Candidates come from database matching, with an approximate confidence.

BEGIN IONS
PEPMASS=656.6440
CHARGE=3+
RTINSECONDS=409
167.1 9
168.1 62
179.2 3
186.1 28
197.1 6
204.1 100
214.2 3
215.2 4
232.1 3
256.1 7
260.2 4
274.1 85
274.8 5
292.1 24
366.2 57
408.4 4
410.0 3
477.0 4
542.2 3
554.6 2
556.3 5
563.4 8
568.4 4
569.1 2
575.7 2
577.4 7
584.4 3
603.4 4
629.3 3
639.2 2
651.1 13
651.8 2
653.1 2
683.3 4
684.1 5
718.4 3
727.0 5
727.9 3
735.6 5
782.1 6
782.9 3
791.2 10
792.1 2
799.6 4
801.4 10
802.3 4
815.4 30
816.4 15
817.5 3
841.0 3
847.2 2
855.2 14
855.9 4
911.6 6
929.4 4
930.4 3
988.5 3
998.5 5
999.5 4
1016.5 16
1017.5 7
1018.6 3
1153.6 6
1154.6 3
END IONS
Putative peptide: RQQESGDQSHPDSQQLK (0.99)
Modifications: none | Mass error: +0.4 ppm | Explained intensity: 26% | Bonds covered: 11 of 16 | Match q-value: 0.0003 | From protein: Kinesin-like protein KIF15 (Kif15, Q6P9L6) | Neutral mass: 1966.910 Da
Peaks accounted for: 260.2: y2 | 603.4: y5 | 718.4: y6 | 815.4: y7 | 477.0: y8 2+ | 584.4: y10 2+ | 542.2: b4 | 629.3: b5 | 801.4: b7 | 929.4: b8 | 1016.5: b9 | 1153.6: b10 | 577.4: b10 2+ | 727.0: b13 2+ | 791.2: b14 2+ | 855.2: b15 2+ | 651.1: precursor-H2O 3+ | 802.3: b7 isotope | 816.4: y7 isotope | 930.4: b8 isotope | 1017.5: b9 isotope | 1154.6: b10 isotope

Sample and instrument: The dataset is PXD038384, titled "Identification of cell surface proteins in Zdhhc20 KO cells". The sample was taken from Mus musculus. Experimental condition: material: pancreatic cancer cells; genotype: wild type (parental); extract: cell surface biotinylation enrichment. Protease used: trypsin. Spectra were acquired by HCD fragmentation; the instrument was Orbitrap Fusion Lumos. Expect fragment mass errors of up to 0.5 m/z.